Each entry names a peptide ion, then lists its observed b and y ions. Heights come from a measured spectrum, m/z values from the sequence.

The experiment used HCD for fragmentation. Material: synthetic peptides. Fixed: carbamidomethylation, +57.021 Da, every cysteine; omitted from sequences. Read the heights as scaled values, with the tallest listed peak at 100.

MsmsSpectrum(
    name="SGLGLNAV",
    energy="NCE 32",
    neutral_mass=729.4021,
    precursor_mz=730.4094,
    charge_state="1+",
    mz=[315.166, 428.250, 613.330, 258.145, 303.166, 542.293, 189.123],
    intensity=[100, 64, 53, 30, 28, 18, 13],
    label=["b4", "b5", "b7", "b3", "y3", "b6", "y2"]
)

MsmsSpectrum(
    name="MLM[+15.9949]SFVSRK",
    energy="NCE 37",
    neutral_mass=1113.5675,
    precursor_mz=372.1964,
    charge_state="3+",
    mz=[390.246, 489.314, 723.415, 636.383, 245.132, 147.113, 392.167, 303.214, 318.695, 245.161, 435.729, 479.199, 870.450, 195.627],
    intensity=[100, 81, 57, 35, 16, 12, 8, 7, 7, 3, 2, 2, 2, 1],
    label=["y3", "y4", "y6", "y5", "b2", "y1", "b3", "y2", "y5^2+", "y4^2+", "y7^2+", "b4", "y7", "y3^2+"]
)

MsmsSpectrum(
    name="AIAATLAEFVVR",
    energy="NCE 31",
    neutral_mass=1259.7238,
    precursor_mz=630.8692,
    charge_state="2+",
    mz=[720.404, 185.128, 1076.610, 934.536, 833.488, 256.166, 1005.573, 649.367, 520.324, 428.250, 175.119, 327.203, 373.256],
    intensity=[100, 96, 91, 74, 64, 61, 40, 31, 18, 16, 12, 11, 6],
    label=["y6", "b2", "y10", "y8", "y7", "b3", "y9", "y5", "y4", "b5", "y1", "b4", "y3"]
)

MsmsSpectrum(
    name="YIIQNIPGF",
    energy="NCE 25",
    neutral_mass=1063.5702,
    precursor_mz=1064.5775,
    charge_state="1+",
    mz=[745.424, 632.340, 320.160, 518.297, 277.155, 390.239, 433.245, 675.346, 842.477, 788.430],
    intensity=[100, 69, 17, 10, 8, 6, 5, 3, 2, 1],
    label=["b6", "b5", "y3", "b4", "b2", "b3", "y4", "y6", "b7", "y7"]
)

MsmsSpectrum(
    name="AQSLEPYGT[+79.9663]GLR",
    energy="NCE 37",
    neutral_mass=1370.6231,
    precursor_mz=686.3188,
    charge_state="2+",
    mz=[200.103, 345.224, 843.376, 287.135, 175.119, 422.192, 1172.535, 288.203],
    intensity=[100, 59, 53, 52, 38, 12, 12, 9],
    label=["b2", "y3", "y7", "b3", "y1", "y7^2+", "y10", "y2"]
)

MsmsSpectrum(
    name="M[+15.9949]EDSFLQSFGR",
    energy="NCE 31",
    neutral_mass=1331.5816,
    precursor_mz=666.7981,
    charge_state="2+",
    mz=[466.241, 707.383, 1056.511, 175.119, 594.299, 941.484, 277.085, 854.452, 392.112, 232.140, 479.144, 379.209],
    intensity=[100, 72, 72, 67, 61, 60, 51, 41, 27, 24, 17, 15],
    label=["y4", "y6", "y9", "y1", "y5", "y8", "b2", "y7", "b3", "y2", "b4", "y3"]
)

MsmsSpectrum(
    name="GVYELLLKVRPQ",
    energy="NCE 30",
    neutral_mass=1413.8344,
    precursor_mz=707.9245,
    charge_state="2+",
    mz=[740.478, 627.394, 853.562, 499.299, 629.880, 449.203, 562.287, 244.129, 966.646, 400.230, 675.371, 320.160, 483.827, 1095.688, 548.348, 147.076, 586.364, 1171.720, 788.455, 1015.619, 1258.752, 157.097, 427.285, 679.414, 370.742],
    intensity=[100, 85, 77, 58, 53, 37, 35, 34, 33, 30, 30, 28, 27, 21, 19, 16, 16, 15, 13, 11, 10, 5, 5, 3, 2],
    label=["y6", "y5", "y7", "y4", "y10^2+", "b4", "b5", "y2", "y8", "y3", "b6", "b3", "y8^2+", "y9", "y9^2+", "y1", "b10^2+", "b10", "b7", "b9", "y10", "b2", "y7^2+", "y11^2+", "y6^2+"]
)

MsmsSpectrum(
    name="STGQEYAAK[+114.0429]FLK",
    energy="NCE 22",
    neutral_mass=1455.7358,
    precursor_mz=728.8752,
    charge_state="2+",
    mz=[634.835, 954.541, 1083.583, 791.477, 407.265, 503.210, 649.403, 147.113, 374.167, 189.087, 1050.485, 1310.638, 606.325, 685.359, 1268.663, 260.197, 666.273, 737.310, 1197.553, 808.347, 1211.642, 246.108, 542.295],
    intensity=[100, 87, 69, 66, 36, 34, 27, 23, 23, 22, 21, 21, 19, 18, 17, 14, 14, 12, 10, 9, 5, 2, 2],
    label=["y10^2+", "y7", "y8", "y6", "y3", "b5", "y4", "y1", "b4", "b2", "b9", "b11", "y9^2+", "y11^2+", "y10", "y2", "b6", "b7", "b10", "b8", "y9", "b3", "y8^2+"]
)

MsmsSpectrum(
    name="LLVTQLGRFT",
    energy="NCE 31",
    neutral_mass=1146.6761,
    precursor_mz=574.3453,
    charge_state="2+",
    mz=[822.447, 921.515, 227.175, 593.341, 721.399, 480.257, 1034.599, 326.244, 881.557, 427.292, 120.066, 267.134, 423.235, 411.727, 555.350],
    intensity=[100, 87, 78, 39, 37, 34, 12, 8, 5, 4, 3, 3, 3, 2, 2],
    label=["y7", "y8", "b2", "y5", "y6", "y4", "y9", "b3", "b8", "b4", "y1", "y2", "y3", "y7^2+", "b5"]
)

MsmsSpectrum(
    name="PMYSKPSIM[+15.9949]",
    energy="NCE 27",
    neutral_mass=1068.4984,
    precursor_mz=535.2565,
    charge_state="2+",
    mz=[841.412, 166.053, 229.101, 972.453, 463.222, 678.349, 904.460, 392.164, 591.317, 607.291, 279.137, 452.733, 479.196, 366.169, 486.730, 421.210, 791.376],
    intensity=[100, 48, 47, 39, 38, 28, 15, 9, 8, 6, 5, 4, 3, 2, 2, 1, 1],
    label=["y7", "y1", "b2", "y8", "y4", "y6", "b8", "b3", "y5", "b5", "y2", "b8^2+", "b4", "y3", "y8^2+", "y7^2+", "b7"]
)

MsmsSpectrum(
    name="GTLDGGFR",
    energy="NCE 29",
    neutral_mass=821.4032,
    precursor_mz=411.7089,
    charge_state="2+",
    mz=[551.257, 436.230, 664.341, 159.076, 175.119, 379.209, 332.674, 322.187],
    intensity=[100, 75, 42, 17, 6, 6, 4, 2],
    label=["y5", "y4", "y6", "b2", "y1", "y3", "y6^2+", "y2"]
)

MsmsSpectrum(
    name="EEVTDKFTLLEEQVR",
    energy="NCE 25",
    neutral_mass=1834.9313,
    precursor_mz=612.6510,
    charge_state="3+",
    mz=[660.331, 773.415, 531.289, 789.430, 739.896, 259.092, 387.211, 402.246, 689.372, 886.499, 1063.531, 175.119, 274.187, 631.859, 950.447, 987.547, 1134.615, 358.161, 443.753, 853.952, 330.669, 475.727, 849.399, 1176.615],
    intensity=[100, 55, 44, 41, 36, 18, 18, 12, 11, 11, 9, 8, 6, 6, 6, 6, 4, 3, 3, 3, 2, 1, 1, 1],
    label=["y5", "y6", "y4", "y13^2+", "y12^2+", "b2", "y6^2+", "y3", "y11^2+", "y7", "b9", "y1", "y2", "y10^2+", "b8", "y8", "y9", "b3", "y7^2+", "y14^2+", "y5^2+", "b8^2+", "b7", "b10"]
)